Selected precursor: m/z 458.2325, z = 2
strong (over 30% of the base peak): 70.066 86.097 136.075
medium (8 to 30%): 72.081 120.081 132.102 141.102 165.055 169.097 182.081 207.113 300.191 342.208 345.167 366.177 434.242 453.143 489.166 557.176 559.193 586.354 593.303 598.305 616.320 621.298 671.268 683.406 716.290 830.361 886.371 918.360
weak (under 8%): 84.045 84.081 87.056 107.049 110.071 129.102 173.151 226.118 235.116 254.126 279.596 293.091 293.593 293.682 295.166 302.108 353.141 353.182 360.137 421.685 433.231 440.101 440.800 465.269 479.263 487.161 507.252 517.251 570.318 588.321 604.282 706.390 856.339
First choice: PSAPPGNLY [tentative, 55%] or KYSQNIY [speculative, 35%] or PQSPPNIY [speculative, 5%]
Measured neutral mass: 914.450 Da
Peak annotations (first sequence):
182.081	y1
295.166	y2
353.182	b4
507.252	b6
621.298	b7
604.282	b7-NH3
479.263	a6
593.303	a7
366.177	int(PPGN)
70.066	imm P
86.097	imm L/I
87.056	imm N
136.075	imm Y

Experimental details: Species of origin: Homo sapiens. Recorded for this sample: extract: MHC class I immunoprecipitated peptides. The peptides were not produced by a protease digestion step. The mass spectrometer used for acquisition was orbitrap.